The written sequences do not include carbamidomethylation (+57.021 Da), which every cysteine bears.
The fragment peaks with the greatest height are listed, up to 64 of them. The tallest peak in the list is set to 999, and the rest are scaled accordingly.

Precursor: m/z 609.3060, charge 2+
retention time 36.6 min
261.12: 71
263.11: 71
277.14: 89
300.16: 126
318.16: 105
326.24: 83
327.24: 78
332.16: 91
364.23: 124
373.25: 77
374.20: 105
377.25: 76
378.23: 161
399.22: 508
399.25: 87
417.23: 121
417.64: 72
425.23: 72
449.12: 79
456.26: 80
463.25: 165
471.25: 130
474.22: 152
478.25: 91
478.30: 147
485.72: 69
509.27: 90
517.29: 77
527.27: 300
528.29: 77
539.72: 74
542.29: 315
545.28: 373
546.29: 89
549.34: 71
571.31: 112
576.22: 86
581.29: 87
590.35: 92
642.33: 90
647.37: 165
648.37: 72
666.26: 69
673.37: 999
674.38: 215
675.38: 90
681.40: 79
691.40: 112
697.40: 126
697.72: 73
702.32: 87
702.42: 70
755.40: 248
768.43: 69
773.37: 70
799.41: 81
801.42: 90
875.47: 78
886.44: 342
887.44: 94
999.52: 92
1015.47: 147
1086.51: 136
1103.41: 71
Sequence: SETVQPIMEAL
P(correct): 99%
Intensity explained: 51%; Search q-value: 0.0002; Protein: COP9 signalosome complex subunit 8 (COPS8, Q99627); Position in protein: 99-109
Peak annotations: 300.16: b3-H2O, 318.16: b3, 332.16: y3, 399.22: b4-H2O, 417.23: b4, 463.25: y4, 517.29: a5, 527.27: b5-H2O, 545.28: b5, 546.29: b5 M+1, 576.22: y5, 642.33: b6, 673.37: y6, 674.38: y6 M+1, 755.40: b7, 801.42: y7, 886.44: b8, 887.44: b8 M+1, 1015.47: b9, 1086.51: b10

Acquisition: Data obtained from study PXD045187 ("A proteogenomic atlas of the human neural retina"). Biological source: Homo sapiens. Sample conditions: material: neural retina; clinical group: healthy (no visual impairment). Proteins were subjected to digestion with chymotrypsin. For these measurements the instrument was timsTOF Pro 2. Expect fragment mass errors of up to 0.5 m/z.